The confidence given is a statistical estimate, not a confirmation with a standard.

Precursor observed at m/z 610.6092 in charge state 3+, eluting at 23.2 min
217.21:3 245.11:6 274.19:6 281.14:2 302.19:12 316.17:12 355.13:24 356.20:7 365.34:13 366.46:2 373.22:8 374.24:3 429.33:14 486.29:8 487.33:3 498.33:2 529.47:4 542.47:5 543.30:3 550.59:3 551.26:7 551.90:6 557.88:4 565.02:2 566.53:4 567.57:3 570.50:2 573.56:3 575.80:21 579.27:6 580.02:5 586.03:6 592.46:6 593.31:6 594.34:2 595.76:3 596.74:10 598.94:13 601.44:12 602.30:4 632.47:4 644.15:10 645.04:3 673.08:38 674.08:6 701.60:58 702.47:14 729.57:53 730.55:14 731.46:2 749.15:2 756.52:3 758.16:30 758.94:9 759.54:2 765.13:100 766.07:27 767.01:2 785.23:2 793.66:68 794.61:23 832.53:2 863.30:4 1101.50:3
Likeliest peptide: DEALDEE(+57.02)NKPGGQQDK
Match confidence: 30%
Could also be: DEALD(+57.02)EENKPGGQQDK (20%); DEALDE(+57.02)ENKPGGQQDK (15%)
The doubt is over which residue is modified.
Precursor neutral mass: 1828.806 Da
Identified fragments for the first candidate:
y6 632.47
y7 729.57
y7^2 365.34
y9^2 486.29
y10^2 579.27
y11^2 644.15
y12^2 701.60
y13^2 758.16
y14^2 793.66
b2 245.11
b3 316.17
b6 673.08
b9 1101.50
y3-NH3 373.22
a2 217.21
b4 or y8^2 429.33
y3-NH3 M+1 374.24
b6 M+1 674.08
y7 M+1 730.55

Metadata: Source organism: Mus musculus. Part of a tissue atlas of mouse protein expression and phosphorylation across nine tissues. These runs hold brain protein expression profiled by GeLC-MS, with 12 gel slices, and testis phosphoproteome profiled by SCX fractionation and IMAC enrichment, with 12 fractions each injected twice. Conditions of this sample: run type: fraction series; material: brain; extract: whole proteome, in-gel tryptic digest; fraction: 1. Proteolysis: trypsin. MS instrument: LTQ Orbitrap | fragmentation: CID. Fragments were measured at unit resolution, so match them within 0.5 m/z.